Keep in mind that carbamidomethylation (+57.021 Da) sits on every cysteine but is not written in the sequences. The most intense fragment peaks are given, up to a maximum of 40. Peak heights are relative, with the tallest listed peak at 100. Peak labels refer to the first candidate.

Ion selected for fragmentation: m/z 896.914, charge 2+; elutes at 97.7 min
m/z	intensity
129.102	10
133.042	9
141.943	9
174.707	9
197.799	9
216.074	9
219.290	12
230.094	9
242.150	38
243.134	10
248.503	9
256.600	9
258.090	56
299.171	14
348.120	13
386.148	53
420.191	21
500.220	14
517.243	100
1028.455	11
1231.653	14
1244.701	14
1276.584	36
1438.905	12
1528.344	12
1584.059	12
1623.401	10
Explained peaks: 133.042 is imm C(cam) | 242.150 is y2-18 | 243.134 is y2-17 | 386.148 is internal PCQ | 420.191 is y3 | 500.220 is y4-17 | 517.243 is y4 | 1028.455 is b9 | 1276.584 is b11
Top hit: KYESAYGTQFTPCQL
Assignment confidence: 60%
Not ruled out: nothing close

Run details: Sample from Mus musculus. Sample details: strain: Pkd1 flox/flox; Pax8rtTA; TetOCre; material: primary kidney cell culture; extract: anti-Anks3 immunoprecipitate, 75 kDa gel band. Digestion: trypsin. These spectra were measured on Q Exactive Plus.